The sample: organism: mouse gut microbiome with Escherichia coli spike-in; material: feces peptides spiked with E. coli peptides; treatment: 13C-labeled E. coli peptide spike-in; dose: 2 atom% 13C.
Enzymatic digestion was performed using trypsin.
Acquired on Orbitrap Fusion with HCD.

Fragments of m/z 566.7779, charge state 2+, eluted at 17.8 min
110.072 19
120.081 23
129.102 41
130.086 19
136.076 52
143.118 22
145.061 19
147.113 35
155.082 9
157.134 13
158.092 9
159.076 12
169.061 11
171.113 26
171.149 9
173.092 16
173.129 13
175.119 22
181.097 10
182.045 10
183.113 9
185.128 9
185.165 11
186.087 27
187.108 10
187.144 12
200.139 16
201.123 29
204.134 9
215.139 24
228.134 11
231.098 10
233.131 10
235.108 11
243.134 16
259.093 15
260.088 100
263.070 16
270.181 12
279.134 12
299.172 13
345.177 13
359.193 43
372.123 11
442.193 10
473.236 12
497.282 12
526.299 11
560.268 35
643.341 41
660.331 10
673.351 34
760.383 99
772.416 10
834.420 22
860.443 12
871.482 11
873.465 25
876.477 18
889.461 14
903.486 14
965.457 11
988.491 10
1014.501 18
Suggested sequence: SGDLSLSNPDK (99%)
Modifications: none; Molecular formula: C46H77N13O20; Theoretical neutral mass: 1131.5408 Da; Error: +0.4 ppm; Matched intensity: 38%; Cleavages seen: 8 of 10; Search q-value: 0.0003; Residues whose order the peaks leave open: S1-G2, P9-D10
Fragment matches: y1 = 147.113, y3 = 359.193, y4 = 473.236, y5 = 560.268, y6 = 673.351, y7 = 760.383, y8 = 873.465, y9 = 988.491, b2 = 145.061, b3 = 260.088, y1-H2O = 129.102, y1-NH3 = 130.086, b5-H2O = 442.193